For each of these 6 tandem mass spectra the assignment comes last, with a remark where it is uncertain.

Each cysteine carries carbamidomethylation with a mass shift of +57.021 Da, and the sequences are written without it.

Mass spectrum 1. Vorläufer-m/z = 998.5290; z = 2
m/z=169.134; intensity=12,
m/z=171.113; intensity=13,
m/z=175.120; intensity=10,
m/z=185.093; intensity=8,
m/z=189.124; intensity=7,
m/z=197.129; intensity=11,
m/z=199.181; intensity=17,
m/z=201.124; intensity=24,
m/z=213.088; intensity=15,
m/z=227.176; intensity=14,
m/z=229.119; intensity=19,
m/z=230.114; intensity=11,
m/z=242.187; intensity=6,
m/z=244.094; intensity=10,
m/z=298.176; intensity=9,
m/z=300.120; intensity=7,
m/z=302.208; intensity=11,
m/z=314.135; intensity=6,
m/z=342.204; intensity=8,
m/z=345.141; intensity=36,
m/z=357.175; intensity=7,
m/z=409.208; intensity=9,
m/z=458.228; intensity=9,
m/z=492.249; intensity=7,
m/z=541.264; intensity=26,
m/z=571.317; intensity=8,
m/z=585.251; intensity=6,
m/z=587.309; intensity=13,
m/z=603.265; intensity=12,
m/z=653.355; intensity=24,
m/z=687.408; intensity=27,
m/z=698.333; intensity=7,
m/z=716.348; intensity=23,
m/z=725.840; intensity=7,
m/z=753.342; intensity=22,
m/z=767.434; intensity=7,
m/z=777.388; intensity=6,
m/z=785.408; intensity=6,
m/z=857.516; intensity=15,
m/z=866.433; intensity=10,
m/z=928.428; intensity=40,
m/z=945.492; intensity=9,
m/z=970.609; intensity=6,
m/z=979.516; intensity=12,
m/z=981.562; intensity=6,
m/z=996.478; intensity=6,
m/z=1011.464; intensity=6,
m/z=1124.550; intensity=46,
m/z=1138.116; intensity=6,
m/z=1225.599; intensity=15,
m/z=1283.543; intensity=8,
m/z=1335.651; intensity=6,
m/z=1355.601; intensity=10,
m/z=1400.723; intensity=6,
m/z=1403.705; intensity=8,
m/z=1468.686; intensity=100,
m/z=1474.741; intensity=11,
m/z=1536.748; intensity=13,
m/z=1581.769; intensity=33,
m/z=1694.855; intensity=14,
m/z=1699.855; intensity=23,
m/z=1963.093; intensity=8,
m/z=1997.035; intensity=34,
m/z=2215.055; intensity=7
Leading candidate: IKETDEPDPVTQDILIGL
Match probability: 0.99
Intensity explained: 48%
Bonds covered: 10 of 17
Precursor neutral mass: 1995.043 Da
Peptide ends: one end was not made by the enzyme
What each peak is:
- y2-H2O+, 171.113
- y2+, 189.124
- b2+, 242.187
- int PVT, 298.176
- y3+, 302.208
- int DIL, 342.204
- int TQD, 345.141
- int QDI, 357.175
- int PDPV, 409.208
- int TQDI, 458.228
- int PVTQD, 541.264
- b5+, 587.309
- b6-H2O+, 698.333
- b6+, 716.348
- b13-H2O++, 725.840
- b8+, 928.428
- b10+, 1124.550
- b11+, 1225.599
- b12-H2O+, 1335.651
- b13+, 1468.686
- b14+, 1581.769
- b15+, 1694.855

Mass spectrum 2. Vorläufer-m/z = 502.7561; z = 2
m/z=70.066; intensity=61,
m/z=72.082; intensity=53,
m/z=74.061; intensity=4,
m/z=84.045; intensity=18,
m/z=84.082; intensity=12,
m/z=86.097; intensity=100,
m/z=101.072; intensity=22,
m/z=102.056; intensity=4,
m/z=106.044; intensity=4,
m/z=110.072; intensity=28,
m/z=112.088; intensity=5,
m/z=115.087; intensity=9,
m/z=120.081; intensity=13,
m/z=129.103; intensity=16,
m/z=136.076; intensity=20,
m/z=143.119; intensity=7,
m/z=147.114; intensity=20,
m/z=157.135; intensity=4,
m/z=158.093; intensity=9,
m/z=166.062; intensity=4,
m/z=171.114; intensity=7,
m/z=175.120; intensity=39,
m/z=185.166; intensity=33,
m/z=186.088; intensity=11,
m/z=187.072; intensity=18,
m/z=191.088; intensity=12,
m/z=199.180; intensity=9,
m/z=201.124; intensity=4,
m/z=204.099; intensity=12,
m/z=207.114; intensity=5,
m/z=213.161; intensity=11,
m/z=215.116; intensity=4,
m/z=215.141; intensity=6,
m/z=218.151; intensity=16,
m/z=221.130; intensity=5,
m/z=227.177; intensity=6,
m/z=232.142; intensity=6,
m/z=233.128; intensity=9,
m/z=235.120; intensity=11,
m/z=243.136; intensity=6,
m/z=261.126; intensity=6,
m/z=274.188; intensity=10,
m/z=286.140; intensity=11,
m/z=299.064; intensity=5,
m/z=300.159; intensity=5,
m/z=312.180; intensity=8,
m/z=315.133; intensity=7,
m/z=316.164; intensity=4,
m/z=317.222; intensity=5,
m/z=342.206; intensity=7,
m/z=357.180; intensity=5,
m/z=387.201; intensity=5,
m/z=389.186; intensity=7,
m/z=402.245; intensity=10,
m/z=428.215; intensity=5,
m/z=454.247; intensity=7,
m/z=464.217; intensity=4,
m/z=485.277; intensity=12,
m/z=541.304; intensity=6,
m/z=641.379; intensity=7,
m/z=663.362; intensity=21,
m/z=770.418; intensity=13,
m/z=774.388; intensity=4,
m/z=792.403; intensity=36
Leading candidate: QLDALMADK
Match probability: 0.20
Close rivals: ILDAQPYQG (prob. 0.15)
Precursor neutral mass: 1003.498 Da
What each peak is (best match):
- immonium Q-NH3, 84.045
- immonium K-NH3, 84.082
- immonium L/I, 86.097
- a1+, 101.072
- y1-H2O+, 129.103
- y1+, 147.114
- y6-NH3++, 316.164
- b3+, 357.180
- b4+, 428.215
- y4+, 464.217
- b5+, 541.304

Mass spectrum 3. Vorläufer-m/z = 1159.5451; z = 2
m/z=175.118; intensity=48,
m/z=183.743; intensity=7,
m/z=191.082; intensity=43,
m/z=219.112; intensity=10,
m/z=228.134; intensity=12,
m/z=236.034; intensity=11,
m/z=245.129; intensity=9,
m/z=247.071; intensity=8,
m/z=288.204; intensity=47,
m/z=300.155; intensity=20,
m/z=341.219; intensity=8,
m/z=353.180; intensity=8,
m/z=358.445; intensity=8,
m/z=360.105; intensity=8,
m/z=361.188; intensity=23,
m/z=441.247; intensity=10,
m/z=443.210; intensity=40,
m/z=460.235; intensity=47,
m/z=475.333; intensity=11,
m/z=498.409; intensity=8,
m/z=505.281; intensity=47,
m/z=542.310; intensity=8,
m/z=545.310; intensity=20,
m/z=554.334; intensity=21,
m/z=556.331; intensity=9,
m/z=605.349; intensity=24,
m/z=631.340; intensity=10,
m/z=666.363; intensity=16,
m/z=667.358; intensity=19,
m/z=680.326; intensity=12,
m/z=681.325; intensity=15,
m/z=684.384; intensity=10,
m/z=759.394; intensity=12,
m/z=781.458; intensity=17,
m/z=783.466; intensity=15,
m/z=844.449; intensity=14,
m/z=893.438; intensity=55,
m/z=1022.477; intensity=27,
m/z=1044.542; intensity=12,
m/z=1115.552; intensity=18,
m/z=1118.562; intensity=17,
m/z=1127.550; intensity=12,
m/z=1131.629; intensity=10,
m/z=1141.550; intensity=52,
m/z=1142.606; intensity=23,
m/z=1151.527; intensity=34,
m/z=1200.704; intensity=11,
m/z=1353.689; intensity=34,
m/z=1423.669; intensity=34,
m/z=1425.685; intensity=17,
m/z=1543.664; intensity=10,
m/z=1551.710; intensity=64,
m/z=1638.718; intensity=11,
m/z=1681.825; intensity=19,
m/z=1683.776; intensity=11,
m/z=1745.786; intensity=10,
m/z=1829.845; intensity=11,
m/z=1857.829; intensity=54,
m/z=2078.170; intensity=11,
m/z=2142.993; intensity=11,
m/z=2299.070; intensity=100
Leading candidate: FAAALYENREEEAAAGYPMGR via the M+2 peak
Match probability: 0.90
Intensity explained: 26%
Bonds covered: 8 of 20
Precursor neutral mass: 2317.076 Da (M+2 peak)
What each peak is:
- y1+, 175.118
- b2+, 219.112
- b4+, 361.188
- y4-NH3+, 443.210
- y4+, 460.235
- y6+, 680.326
- y6+ M+1, 681.325
- y9+, 893.438
- y10+, 1022.477
- y11+, 1151.527
- b12+, 1423.669

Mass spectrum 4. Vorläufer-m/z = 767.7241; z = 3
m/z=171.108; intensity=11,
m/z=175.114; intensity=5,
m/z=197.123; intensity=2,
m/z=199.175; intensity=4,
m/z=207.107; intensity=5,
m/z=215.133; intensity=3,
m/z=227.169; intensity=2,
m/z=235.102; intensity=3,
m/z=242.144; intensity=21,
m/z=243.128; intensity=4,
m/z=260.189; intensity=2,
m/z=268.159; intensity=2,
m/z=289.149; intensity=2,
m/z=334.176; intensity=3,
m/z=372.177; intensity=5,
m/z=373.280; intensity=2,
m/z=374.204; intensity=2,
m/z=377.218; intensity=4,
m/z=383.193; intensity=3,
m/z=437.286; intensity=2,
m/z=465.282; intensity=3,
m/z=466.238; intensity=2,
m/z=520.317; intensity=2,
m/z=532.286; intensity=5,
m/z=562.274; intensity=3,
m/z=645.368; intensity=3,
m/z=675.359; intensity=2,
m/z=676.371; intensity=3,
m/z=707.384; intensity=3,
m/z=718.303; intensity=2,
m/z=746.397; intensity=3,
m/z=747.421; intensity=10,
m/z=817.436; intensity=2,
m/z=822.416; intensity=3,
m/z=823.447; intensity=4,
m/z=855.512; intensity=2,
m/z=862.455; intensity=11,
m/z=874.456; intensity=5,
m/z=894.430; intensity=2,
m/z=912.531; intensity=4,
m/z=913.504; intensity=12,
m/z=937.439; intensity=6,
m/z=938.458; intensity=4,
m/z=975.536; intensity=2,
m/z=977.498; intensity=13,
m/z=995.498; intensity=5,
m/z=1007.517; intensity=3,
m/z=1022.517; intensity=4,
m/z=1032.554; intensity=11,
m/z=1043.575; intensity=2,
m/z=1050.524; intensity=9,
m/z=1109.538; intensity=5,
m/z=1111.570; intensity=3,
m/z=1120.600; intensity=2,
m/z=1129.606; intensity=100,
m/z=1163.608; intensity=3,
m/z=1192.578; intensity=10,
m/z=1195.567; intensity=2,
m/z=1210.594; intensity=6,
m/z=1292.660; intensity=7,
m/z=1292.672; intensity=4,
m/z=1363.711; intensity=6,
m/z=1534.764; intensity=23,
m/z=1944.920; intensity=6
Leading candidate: SFVAGDPADPATQMGPLISAAQR via the M+1 peak
Match probability: 0.80
Precursor neutral mass: 2300.150 Da (M+1 peak)
What each peak is:
- b3+, 334.176
- y5+, 532.286
- y6+, 645.368
- y8+, 855.512
- y17++, 862.455
- y9+, 912.531
- y10+, 1043.575

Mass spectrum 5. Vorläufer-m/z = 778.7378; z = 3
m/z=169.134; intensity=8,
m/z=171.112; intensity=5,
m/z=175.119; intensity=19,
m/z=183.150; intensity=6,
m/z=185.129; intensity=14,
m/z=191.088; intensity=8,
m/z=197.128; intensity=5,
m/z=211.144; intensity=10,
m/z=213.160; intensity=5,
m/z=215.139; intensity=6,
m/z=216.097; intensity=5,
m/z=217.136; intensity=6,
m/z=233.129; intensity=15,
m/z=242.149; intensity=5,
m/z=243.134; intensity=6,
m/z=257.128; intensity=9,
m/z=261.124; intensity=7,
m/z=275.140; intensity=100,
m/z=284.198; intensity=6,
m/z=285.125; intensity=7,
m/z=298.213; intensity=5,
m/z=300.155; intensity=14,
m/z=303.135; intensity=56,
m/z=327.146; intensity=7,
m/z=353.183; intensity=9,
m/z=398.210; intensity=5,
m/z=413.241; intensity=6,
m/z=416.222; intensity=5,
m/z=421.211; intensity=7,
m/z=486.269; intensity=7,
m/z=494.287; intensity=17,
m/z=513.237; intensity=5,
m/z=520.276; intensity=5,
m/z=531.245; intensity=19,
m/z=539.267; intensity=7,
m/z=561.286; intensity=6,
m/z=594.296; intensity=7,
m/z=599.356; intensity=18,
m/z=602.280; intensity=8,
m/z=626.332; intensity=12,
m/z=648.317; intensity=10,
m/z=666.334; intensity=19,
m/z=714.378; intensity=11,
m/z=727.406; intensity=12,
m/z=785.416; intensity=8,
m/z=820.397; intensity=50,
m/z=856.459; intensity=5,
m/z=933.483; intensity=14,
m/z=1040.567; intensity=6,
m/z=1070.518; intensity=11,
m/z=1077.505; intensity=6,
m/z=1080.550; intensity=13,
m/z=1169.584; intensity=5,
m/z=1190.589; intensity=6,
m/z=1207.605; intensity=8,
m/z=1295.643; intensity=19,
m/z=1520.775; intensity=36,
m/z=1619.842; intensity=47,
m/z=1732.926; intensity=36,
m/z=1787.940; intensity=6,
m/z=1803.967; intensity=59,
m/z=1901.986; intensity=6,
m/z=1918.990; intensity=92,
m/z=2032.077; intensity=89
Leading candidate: [+26.0157]-EFLDALVALELLEADGDRYR
Match probability: 0.80
Precursor neutral mass: 2333.192 Da
What each peak is:
- int VA, 171.112
- y1+, 175.119
- int AL, 185.129
- int LV, 213.160
- int LE-CO, 215.139
- int LE, 243.134
- a2+, 275.140
- int ALV, 284.198
- b2-H2O+, 285.125
- int LDA, 300.155
- b2+, 303.135
- b3-H2O+, 398.210
- int LDAL, 413.241
- b3+, 416.222
- y3+, 494.287
- b4-H2O+, 513.237
- b4+, 531.245
- b5+, 602.280
- y5-H2O+, 648.317
- y5+, 666.334
- y9-NH3+, 1077.505
- b19++, 1080.550
- y10-NH3+, 1190.589
- y10+, 1207.605
- y13+, 1520.775
- y14+, 1619.842
- y15+, 1732.926
- y16+, 1803.967
- y17+, 1918.990
- y18+, 2032.077

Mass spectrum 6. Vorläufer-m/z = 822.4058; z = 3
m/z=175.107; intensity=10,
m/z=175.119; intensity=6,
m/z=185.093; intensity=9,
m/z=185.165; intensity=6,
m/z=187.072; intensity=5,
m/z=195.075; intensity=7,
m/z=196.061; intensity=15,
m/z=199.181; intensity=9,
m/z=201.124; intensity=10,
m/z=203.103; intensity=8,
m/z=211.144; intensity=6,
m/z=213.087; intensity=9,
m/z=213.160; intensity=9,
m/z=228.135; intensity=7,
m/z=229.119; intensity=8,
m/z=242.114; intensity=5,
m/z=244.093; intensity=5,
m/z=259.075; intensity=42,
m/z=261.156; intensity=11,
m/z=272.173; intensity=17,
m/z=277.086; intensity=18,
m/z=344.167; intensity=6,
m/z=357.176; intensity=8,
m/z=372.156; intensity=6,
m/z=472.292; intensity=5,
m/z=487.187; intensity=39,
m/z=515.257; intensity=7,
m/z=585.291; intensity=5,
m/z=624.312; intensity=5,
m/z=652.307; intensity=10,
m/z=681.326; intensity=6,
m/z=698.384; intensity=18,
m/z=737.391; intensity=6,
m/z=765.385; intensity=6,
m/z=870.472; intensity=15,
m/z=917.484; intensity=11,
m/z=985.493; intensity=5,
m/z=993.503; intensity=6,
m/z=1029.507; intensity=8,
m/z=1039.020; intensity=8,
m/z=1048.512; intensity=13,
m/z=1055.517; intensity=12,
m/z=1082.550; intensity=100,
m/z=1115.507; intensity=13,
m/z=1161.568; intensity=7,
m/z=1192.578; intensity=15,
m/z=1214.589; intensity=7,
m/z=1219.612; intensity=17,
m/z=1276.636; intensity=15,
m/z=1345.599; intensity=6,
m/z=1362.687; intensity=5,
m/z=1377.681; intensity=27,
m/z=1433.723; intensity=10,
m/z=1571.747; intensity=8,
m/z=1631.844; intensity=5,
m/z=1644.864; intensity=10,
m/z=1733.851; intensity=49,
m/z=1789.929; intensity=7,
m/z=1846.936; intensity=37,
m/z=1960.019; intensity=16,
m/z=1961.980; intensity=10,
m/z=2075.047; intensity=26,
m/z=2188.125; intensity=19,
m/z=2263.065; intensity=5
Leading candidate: EM[+15.9949]IDLINEITGHPDATPEVTPR via the M+1 peak
Match probability: 0.99
Intensity explained: 64%
Bonds covered: 15 of 21
Precursor neutral mass: 2464.196 Da (M+1 peak)
What each peak is:
- y1+, 175.119
- int DA, 187.072
- int VT, 201.124
- b2-CH4SO+, 213.087
- y4-NH3++, 228.135
- int ID, 229.119
- int NE, 244.093
- b2-H2O+, 259.075
- y2+, 272.173
- b2+, 277.086
- int INE, 357.176
- b3-H2O+, 372.156
- y4+, 472.292
- b4-H2O+, 487.187
- y6+, 698.384
- y8+, 870.472
- y9+, 985.493
- y19-NH3++, 1029.507
- y10+, 1082.550
- y11+, 1219.612
- y12+, 1276.636
- y13+, 1377.681
- y16+, 1733.851
- y17+, 1846.936
- y18+, 1960.019
- y19+, 2075.047
- y20+, 2188.125

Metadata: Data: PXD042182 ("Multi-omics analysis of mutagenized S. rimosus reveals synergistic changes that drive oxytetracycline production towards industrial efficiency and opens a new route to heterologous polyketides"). Sample source (organism): Streptomyces rimosus subsp. rimosus. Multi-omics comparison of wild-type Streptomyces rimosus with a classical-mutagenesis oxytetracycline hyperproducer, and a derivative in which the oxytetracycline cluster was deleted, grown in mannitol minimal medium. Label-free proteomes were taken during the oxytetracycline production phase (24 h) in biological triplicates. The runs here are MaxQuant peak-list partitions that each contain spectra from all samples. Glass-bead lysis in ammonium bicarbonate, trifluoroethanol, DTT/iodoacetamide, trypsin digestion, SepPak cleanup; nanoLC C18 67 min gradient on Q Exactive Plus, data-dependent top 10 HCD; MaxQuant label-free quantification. Digestion enzyme: trypsin. Processing: isotope clusters collapsed and converted to charge 1; other peaks left as measured.